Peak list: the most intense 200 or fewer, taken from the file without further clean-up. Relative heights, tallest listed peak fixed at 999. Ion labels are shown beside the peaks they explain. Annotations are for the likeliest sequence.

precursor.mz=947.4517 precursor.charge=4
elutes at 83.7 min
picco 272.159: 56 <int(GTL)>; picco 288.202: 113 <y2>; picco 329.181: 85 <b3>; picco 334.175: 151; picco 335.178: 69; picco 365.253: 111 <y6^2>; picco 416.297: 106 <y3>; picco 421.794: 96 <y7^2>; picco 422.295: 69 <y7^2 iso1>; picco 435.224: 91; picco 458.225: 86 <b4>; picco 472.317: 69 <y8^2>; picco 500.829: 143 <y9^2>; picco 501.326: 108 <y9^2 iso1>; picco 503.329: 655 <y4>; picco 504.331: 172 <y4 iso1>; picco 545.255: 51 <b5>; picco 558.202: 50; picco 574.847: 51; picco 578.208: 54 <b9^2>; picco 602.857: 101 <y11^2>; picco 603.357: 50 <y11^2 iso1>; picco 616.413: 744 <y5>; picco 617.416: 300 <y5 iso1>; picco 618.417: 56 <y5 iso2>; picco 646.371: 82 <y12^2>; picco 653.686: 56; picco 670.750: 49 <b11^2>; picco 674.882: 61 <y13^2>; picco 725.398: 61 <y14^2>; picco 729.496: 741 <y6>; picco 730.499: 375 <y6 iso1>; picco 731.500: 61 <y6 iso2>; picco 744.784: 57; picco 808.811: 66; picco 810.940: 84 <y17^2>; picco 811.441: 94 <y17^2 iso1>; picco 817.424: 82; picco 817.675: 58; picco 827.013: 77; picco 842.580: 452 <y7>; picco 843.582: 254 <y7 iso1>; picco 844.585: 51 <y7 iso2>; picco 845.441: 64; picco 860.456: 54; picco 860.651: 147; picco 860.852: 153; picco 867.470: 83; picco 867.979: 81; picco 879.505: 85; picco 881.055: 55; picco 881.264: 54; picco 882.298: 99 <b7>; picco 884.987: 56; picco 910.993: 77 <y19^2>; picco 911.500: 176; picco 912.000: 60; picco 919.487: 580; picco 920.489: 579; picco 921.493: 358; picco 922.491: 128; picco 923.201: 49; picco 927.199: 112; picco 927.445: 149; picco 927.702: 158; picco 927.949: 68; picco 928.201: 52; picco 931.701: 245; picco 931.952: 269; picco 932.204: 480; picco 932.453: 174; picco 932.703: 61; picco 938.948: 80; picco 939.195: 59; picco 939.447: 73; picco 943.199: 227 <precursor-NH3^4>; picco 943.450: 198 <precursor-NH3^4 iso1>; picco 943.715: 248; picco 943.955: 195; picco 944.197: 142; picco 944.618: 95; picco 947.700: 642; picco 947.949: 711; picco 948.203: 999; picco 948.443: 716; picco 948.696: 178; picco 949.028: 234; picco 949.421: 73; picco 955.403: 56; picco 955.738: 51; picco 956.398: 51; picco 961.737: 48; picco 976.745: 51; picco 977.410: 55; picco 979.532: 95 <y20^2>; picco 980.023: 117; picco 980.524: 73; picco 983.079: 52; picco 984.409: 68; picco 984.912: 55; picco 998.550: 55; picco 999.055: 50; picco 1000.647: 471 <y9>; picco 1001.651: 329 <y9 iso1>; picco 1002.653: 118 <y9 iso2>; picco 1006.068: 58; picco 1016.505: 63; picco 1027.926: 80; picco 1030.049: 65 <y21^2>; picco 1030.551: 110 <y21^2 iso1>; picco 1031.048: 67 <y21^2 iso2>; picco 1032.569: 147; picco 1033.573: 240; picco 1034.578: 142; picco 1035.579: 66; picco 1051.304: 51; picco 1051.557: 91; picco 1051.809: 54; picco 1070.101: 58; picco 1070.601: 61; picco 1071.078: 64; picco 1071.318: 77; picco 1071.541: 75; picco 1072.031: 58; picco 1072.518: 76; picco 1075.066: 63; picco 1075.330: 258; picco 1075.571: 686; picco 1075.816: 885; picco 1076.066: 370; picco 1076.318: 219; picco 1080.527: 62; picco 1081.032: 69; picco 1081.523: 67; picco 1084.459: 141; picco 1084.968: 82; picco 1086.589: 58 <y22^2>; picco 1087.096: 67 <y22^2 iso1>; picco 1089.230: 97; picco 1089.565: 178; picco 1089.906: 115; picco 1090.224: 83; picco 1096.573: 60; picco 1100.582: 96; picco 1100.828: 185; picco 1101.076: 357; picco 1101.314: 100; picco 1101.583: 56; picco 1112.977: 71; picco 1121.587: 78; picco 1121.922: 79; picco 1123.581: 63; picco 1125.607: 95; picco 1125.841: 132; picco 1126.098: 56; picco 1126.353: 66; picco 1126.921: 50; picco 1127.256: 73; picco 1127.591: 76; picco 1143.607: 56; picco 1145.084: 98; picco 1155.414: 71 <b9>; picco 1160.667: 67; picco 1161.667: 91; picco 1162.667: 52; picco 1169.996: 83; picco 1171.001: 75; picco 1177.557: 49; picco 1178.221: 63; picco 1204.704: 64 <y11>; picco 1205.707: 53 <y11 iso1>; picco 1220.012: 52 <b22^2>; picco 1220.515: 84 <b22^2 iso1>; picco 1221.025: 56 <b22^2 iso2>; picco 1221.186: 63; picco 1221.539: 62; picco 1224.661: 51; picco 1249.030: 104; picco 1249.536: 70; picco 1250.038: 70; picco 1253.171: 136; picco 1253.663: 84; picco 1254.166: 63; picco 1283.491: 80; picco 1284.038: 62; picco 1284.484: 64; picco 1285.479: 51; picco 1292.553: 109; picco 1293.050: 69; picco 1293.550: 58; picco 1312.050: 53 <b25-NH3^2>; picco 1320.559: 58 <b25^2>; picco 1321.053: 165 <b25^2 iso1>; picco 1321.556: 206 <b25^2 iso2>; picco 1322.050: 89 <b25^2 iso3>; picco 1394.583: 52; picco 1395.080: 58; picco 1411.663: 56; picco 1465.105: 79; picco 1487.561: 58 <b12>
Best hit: KEAESC[Cysteinyl]DC[Carbamidomethyl]LQGFQLTHSLGGGTGSGM[Oxidation]GTLLISKIR (low, 45%); KEAESC[Cysteinyl]DC[Carbamidomethyl]LQGFQLTHSLGGGTGSGM[Oxidation]GTLLLSKIR (low, 45%)
The sequence fits with Ile and with Leu.
Observed mass: 3785.778 Da

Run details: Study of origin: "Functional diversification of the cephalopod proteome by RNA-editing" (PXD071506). Species in the dataset: Homo sapiens and Doryteuthis pealeii. The protease here was trypsin. Precursors were fragmented using HCD; instrument: Orbitrap Exploris 480.